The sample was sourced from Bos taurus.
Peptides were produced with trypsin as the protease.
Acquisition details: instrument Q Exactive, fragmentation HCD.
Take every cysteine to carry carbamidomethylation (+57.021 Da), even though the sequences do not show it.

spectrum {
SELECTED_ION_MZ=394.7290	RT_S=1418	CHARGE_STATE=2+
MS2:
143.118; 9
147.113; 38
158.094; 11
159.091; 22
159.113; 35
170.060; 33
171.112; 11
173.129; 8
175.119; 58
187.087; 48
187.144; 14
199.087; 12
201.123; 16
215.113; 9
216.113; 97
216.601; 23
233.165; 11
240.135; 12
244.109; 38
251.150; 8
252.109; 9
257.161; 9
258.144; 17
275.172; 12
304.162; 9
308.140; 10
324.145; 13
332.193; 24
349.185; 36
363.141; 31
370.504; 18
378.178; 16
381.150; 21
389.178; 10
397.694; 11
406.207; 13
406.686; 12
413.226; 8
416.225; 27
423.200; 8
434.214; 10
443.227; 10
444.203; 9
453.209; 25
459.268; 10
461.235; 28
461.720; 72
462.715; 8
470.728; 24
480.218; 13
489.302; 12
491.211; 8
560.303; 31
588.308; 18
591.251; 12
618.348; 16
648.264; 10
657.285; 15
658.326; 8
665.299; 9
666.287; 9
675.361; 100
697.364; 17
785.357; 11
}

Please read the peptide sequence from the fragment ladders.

The precursor has m/z 394.7290 and charge 2+, which gives a neutral mass of 787.443 Da.

y ladder, starting at 19.018 for water plus a proton, read from the C-terminus:
y1 147.113: +128.095 = K
y2 275.172: +128.059 = Q
y4 489.302: +214.130 = maybe L/I + T; order not shown
y5 618.348: +129.046 = E
y6 675.361: +57.013 = G
From: last y ion; to: whole peptide (MH+); difference: 113.09 = L/I

So far the sequence reads LGE<gap 214.130>QK, with masses in place of the unread parts. L = Leu or Ile.

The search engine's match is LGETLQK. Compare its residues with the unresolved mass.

- TL: calculated 214.132, observed 214.130
Whole peptide: calculated 787.444 Da, measured 787.443.

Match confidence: high
Assignments: 143.118: a2+, 147.113: y1+, 171.112: b2+, 257.161: y2-H2O+, 258.144: y2-NH3+, 275.172: y2+, 489.302: y4+, 618.348: y5+, 675.361: y6+
Probable co-eluting peptide: GWENHVEGQK, 3+, precursor 395.19. Ions: 244.109: b2+, 332.193: y3+, 461.235: y4+, 560.303: y5+, 697.364: y6+